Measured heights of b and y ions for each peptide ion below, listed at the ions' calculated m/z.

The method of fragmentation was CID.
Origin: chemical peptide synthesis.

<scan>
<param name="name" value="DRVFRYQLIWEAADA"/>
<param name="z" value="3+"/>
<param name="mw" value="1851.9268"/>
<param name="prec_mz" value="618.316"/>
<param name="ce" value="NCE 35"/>
<data>
<peak mz="205.082" intensity="60" label="y2+"/>
<peak mz="276.119" intensity="10" label="y3+"/>
<peak mz="347.156" intensity="20" label="y4+"/>
<peak mz="476.199" intensity="20" label="y5+"/>
<peak mz="539.793" intensity="10" label="b8++"/>
<peak mz="596.335" intensity="100" label="b9++"/>
<peak mz="662.278" intensity="20" label="y6+"/>
<peak mz="689.375" intensity="70" label="b10++"/>
<peak mz="753.896" intensity="350" label="b11++"/>
<peak mz="789.415" intensity="240" label="b12++"/>
<peak mz="824.933" intensity="1000" label="b13++"/>
<peak mz="882.447" intensity="440" label="b14++"/>
</data>
</scan>

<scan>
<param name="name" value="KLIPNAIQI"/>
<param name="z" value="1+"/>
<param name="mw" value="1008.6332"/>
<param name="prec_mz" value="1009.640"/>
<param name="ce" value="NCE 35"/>
<data>
<peak mz="355.270" intensity="40" label="b3+"/>
<peak mz="373.245" intensity="10" label="y3+"/>
<peak mz="566.366" intensity="20" label="b5+"/>
<peak mz="637.403" intensity="300" label="b6+"/>
<peak mz="655.377" intensity="1000" label="y6+"/>
<peak mz="750.487" intensity="740" label="b7+"/>
<peak mz="768.461" intensity="190" label="y7+"/>
<peak mz="878.546" intensity="440" label="b8+"/>
<peak mz="881.545" intensity="30" label="y8+"/>
</data>
</scan>

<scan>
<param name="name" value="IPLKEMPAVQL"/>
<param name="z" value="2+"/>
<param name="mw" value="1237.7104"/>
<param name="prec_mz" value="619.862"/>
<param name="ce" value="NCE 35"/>
<data>
<peak mz="211.144" intensity="30" label="b2+"/>
<peak mz="260.160" intensity="210" label="y2+"/>
<peak mz="324.228" intensity="20" label="b3+"/>
<peak mz="359.229" intensity="50" label="y3+"/>
<peak mz="430.266" intensity="10" label="y4+"/>
<peak mz="440.752" intensity="20" label="b8++"/>
<peak mz="452.323" intensity="60" label="b4+"/>
<peak mz="490.286" intensity="200" label="b9++"/>
<peak mz="527.319" intensity="450" label="y5+"/>
<peak mz="554.315" intensity="1000" label="b10++"/>
<peak mz="563.320" intensity="610" label="y10++"/>
<peak mz="581.366" intensity="40" label="b5+"/>
<peak mz="658.359" intensity="40" label="y6+"/>
<peak mz="712.406" intensity="470" label="b6+"/>
<peak mz="787.402" intensity="10" label="y7+"/>
<peak mz="809.459" intensity="30" label="b7+"/>
<peak mz="880.496" intensity="180" label="b8+"/>
<peak mz="915.497" intensity="40" label="y8+"/>
<peak mz="979.565" intensity="860" label="b9+"/>
<peak mz="1028.581" intensity="60" label="y9+"/>
<peak mz="1107.623" intensity="20" label="b10+"/>
<peak mz="1125.634" intensity="20" label="y10+"/>
</data>
</scan>

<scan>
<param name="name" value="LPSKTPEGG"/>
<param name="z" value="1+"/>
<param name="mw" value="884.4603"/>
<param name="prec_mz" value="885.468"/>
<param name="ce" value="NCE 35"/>
<data>
<peak mz="298.176" intensity="30" label="b3+"/>
<peak mz="359.156" intensity="130" label="y4+"/>
<peak mz="426.271" intensity="640" label="b4+"/>
<peak mz="460.204" intensity="200" label="y5+"/>
<peak mz="527.319" intensity="1000" label="b5+"/>
<peak mz="588.299" intensity="220" label="y6+"/>
<peak mz="624.372" intensity="50" label="b6+"/>
<peak mz="675.331" intensity="220" label="y7+"/>
<peak mz="753.414" intensity="330" label="b7+"/>
<peak mz="772.384" intensity="170" label="y8+"/>
<peak mz="810.436" intensity="190" label="b8+"/>
</data>
</scan>

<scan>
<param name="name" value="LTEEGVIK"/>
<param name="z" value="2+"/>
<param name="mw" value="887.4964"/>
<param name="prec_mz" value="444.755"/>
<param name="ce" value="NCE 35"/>
<data>
<peak mz="147.113" intensity="30" label="y1+"/>
<peak mz="215.139" intensity="320" label="b2+"/>
<peak mz="260.197" intensity="50" label="y2+"/>
<peak mz="337.690" intensity="10" label="y6++"/>
<peak mz="344.182" intensity="170" label="b3+"/>
<peak mz="359.265" intensity="10" label="y3+"/>
<peak mz="388.213" intensity="90" label="y7++"/>
<peak mz="416.287" intensity="110" label="y4+"/>
<peak mz="473.224" intensity="30" label="b4+"/>
<peak mz="545.329" intensity="140" label="y5+"/>
<peak mz="629.314" intensity="30" label="b6+"/>
<peak mz="674.372" intensity="1000" label="y6+"/>
<peak mz="742.398" intensity="50" label="b7+"/>
<peak mz="775.420" intensity="230" label="y7+"/>
</data>
</scan>

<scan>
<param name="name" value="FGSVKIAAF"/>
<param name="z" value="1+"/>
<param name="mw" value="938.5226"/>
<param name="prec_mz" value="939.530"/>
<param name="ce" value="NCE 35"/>
<data>
<peak mz="292.129" intensity="10" label="b3+"/>
<peak mz="391.198" intensity="40" label="b4+"/>
<peak mz="519.293" intensity="80" label="b5+"/>
<peak mz="549.340" intensity="60" label="y5+"/>
<peak mz="632.377" intensity="400" label="b6+"/>
<peak mz="648.408" intensity="20" label="y6+"/>
<peak mz="703.414" intensity="440" label="b7+"/>
<peak mz="735.440" intensity="20" label="y7+"/>
<peak mz="774.451" intensity="1000" label="b8+"/>
<peak mz="792.461" intensity="40" label="y8+"/>
</data>
</scan>

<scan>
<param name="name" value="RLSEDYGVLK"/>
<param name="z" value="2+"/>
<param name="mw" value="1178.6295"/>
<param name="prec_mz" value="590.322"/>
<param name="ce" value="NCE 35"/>
<data>
<peak mz="260.197" intensity="200" label="y2+"/>
<peak mz="270.192" intensity="10" label="b2+"/>
<peak mz="359.265" intensity="20" label="y3+"/>
<peak mz="411.193" intensity="40" label="b7++"/>
<peak mz="416.287" intensity="40" label="y4+"/>
<peak mz="460.727" intensity="30" label="b8++"/>
<peak mz="486.267" intensity="70" label="b4+"/>
<peak mz="512.271" intensity="10" label="y9++"/>
<peak mz="579.350" intensity="800" label="y5+"/>
<peak mz="601.294" intensity="1000" label="b5+"/>
<peak mz="694.377" intensity="50" label="y6+"/>
<peak mz="764.357" intensity="50" label="b6+"/>
<peak mz="821.379" intensity="290" label="b7+"/>
<peak mz="910.452" intensity="20" label="y8+"/>
<peak mz="920.447" intensity="730" label="b8+"/>
<peak mz="1023.536" intensity="40" label="y9+"/>
<peak mz="1033.531" intensity="490" label="b9+"/>
</data>
</scan>

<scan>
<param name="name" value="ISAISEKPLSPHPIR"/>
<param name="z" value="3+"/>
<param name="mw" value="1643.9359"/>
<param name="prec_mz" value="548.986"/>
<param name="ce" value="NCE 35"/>
<data>
<peak mz="175.119" intensity="30" label="y1+"/>
<peak mz="201.123" intensity="70" label="b2+"/>
<peak mz="261.661" intensity="30" label="y4++"/>
<peak mz="272.160" intensity="90" label="b3+"/>
<peak mz="310.187" intensity="110" label="y5++"/>
<peak mz="353.703" intensity="20" label="y6++"/>
<peak mz="365.211" intensity="10" label="b7++"/>
<peak mz="385.256" intensity="270" label="y3+"/>
<peak mz="413.737" intensity="10" label="b8++"/>
<peak mz="458.772" intensity="220" label="y8++"/>
<peak mz="470.279" intensity="50" label="b9++"/>
<peak mz="472.277" intensity="30" label="b5+"/>
<peak mz="513.795" intensity="60" label="b10++"/>
<peak mz="522.315" intensity="150" label="y4+"/>
<peak mz="562.322" intensity="10" label="b11++"/>
<peak mz="587.341" intensity="100" label="y10++"/>
<peak mz="601.319" intensity="20" label="b6+"/>
<peak mz="619.367" intensity="130" label="y5+"/>
<peak mz="630.851" intensity="1000" label="b12++"/>
<peak mz="679.377" intensity="30" label="b13++"/>
<peak mz="687.399" intensity="300" label="y12++"/>
<peak mz="706.399" intensity="50" label="y6+"/>
<peak mz="722.917" intensity="680" label="y13++"/>
<peak mz="729.414" intensity="30" label="b7+"/>
<peak mz="735.919" intensity="50" label="b14++"/>
<peak mz="766.433" intensity="500" label="y14++"/>
<peak mz="819.484" intensity="20" label="y7+"/>
<peak mz="826.467" intensity="20" label="b8+"/>
<peak mz="916.536" intensity="140" label="y8+"/>
<peak mz="939.551" intensity="20" label="b9+"/>
<peak mz="1026.583" intensity="50" label="b10+"/>
</data>
</scan>

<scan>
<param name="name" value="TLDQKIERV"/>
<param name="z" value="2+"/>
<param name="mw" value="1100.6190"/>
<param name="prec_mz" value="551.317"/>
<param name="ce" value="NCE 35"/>
<data>
<peak mz="215.139" intensity="200" label="b2+"/>
<peak mz="274.187" intensity="180" label="y2+"/>
<peak mz="322.708" intensity="30" label="y5++"/>
<peak mz="330.166" intensity="200" label="b3+"/>
<peak mz="386.737" intensity="310" label="y6++"/>
<peak mz="403.230" intensity="330" label="y3+"/>
<peak mz="444.251" intensity="1000" label="y7++"/>
<peak mz="458.225" intensity="100" label="b4+"/>
<peak mz="492.777" intensity="490" label="b8++"/>
<peak mz="500.793" intensity="160" label="y8++"/>
<peak mz="516.314" intensity="790" label="y4+"/>
<peak mz="586.320" intensity="60" label="b5+"/>
<peak mz="644.409" intensity="450" label="y5+"/>
<peak mz="699.404" intensity="130" label="b6+"/>
<peak mz="772.468" intensity="400" label="y6+"/>
<peak mz="828.446" intensity="80" label="b7+"/>
<peak mz="887.495" intensity="580" label="y7+"/>
</data>
</scan>